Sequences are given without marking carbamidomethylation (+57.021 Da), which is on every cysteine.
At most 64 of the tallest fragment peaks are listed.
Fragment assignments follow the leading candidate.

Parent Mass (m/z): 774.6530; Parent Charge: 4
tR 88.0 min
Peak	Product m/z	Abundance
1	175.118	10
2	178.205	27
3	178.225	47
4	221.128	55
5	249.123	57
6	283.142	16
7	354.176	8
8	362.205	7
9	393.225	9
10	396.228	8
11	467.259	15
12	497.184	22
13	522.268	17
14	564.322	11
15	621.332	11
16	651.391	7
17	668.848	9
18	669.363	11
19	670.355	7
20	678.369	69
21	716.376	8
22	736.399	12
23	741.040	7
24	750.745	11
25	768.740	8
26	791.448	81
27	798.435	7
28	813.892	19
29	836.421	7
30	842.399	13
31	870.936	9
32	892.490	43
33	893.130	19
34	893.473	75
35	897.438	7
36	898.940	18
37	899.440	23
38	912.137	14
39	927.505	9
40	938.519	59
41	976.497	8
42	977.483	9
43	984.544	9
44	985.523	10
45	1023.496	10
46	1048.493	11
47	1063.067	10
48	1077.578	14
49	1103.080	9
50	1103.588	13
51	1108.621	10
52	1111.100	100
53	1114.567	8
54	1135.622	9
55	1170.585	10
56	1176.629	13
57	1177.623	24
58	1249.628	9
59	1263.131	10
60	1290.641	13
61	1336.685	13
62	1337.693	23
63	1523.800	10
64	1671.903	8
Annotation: y1 +R 175.118, y3 +FK(+114.04) 564.322, y4 +N 678.369, y5 +L 791.448, y5++ 396.228, y6 +F 938.519, y8 +GI 1108.621, y18++ 1111.100, y19++ +M 1176.629, y22++ +GGN 1290.641, y23+++ +P 893.130, y24+++ +G 912.137, b2 +TF 249.123, b3 +I 362.205, a2 221.128, FLNF internal 522.268
Best match: TFIGPGGNMPGYLRPETAQGIFLNFK(+114.04)R
ID confidence: 90%
PTMs: a diglycine remnant of ubiquitin on K26
Share of listed intensity explained: 44%
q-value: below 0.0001
Source protein: Glycine--tRNA ligase (GARS1, P41250)
Protein positions: 284-310
Taxon: Homo sapiens
Observed mass: 3094.583 Da
Residues the ladder does not order: T1-F2, G6-N8, P10-Q19, G20-I21, F25-K26

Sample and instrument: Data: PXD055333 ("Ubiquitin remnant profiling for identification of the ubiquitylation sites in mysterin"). The biological material was derived from Homo sapiens. Recorded for this sample: strain: HEK293T; material: cells; genotype: mysterin ATPase mutant (K2426A/K2775A) overexpression; extract: K-ε-GG ubiquitin remnant peptide enrichment. Digestion enzyme: trypsin. The measurements used Orbitrap Fusion Lumos as the mass spectrometer and HCD for fragmentation.